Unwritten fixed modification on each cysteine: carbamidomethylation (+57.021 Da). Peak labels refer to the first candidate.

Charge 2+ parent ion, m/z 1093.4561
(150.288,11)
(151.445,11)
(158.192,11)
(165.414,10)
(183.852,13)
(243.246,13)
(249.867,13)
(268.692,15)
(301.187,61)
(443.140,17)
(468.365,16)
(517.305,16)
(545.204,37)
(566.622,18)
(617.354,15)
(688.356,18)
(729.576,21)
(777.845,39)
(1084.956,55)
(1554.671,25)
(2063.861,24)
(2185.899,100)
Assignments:
y3	301.187
y16	1554.671
y16²⁺	777.845
b5	545.204
precursor-NH3²⁺	1084.956
precursor	2185.899
Suggested sequence: (ac)-MEANGSPGTSGSANDSQHDPGK, uncertain
Neutral mass: 2184.898 Da

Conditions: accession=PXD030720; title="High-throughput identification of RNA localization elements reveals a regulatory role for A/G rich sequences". Organism(s): Mus musculus. The sample: material: RNA pull-down eluate from differentiated neuronal cell lysate; extract: desthiobiotinylated RNA affinity purification. Digestion protease: trypsin. Which instrument? Q Exactive HF. The peak lists were processed by MaxQuant, which moves fragments of known charge to their 1+ m/z.